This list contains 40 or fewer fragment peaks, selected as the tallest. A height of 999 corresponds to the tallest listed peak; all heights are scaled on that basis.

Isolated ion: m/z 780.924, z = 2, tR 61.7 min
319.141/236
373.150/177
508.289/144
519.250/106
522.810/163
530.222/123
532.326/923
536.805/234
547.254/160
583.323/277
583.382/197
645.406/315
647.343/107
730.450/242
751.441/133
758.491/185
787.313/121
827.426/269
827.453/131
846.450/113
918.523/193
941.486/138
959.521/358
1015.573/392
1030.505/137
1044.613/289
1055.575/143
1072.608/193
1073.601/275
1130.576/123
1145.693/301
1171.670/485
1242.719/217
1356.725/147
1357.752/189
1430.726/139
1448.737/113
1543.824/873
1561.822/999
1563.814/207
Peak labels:
b10 1171.67
b8 959.52
a9 1044.61
b6 730.45
y2 319.14
b9^2 536.81
b11 1242.72
b5 583.38
b9 1072.61
y3-NH3 373.15
b9-NH3 1055.58
y12-NH3 1430.73
First choice: IIDKIFNDIVANW
P(correct): 99%
Modifications: none
Elemental formula: C74H113N17O20
Share of listed intensity explained: 28%
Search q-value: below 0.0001
Neutral mass: 1559.833 Da
Order not fixed by the main ion series: I1-I5, N7-D8, N12-W13
Another precursor seems to contribute: IGFDNPC(cam)LLPIFR (2+, m/z 781.42): y4 532.33, b5 547.25, y5 645.41, y6 758.49, y7 918.52, y8 1015.57, b9 1030.51, y12 1448.74

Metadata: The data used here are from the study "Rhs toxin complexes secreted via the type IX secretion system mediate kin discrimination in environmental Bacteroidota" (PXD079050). The biological material was derived from Chryseobacterium nematophagum. Recorded for this sample: material: culture supernatant (secreted proteins); time: overnight culture; extract: TCA precipitation. The peptides result from digestion with trypsin. Data were collected on timsTOF HT.